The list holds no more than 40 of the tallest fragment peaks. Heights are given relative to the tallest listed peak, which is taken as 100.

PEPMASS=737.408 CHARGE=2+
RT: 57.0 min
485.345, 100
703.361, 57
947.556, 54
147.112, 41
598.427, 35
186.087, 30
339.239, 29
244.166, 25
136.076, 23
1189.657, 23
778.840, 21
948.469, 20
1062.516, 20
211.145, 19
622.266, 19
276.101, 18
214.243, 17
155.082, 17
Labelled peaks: 147.112: y_1 | 485.345: y_4 | 598.427: y_5 | 947.556: y_8 | 1189.657: y_10 | 186.087: GQ internal | 211.145: LP internal | 339.239: PLK internal
Assignment: VGQNQSFDLPLKK
Confidence: 90%
Modified residues: none
Calculated mass: 1472.7987 Da
Matched intensity: 58%
Cleavages seen: 5 of 12
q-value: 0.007

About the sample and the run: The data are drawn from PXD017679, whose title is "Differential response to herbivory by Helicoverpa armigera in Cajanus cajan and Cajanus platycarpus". This one is from Cajanus cajan. Conditions of this sample: material: leaf. The proteins underwent trypsin digestion. The spectra were recorded on Q Exactive HF.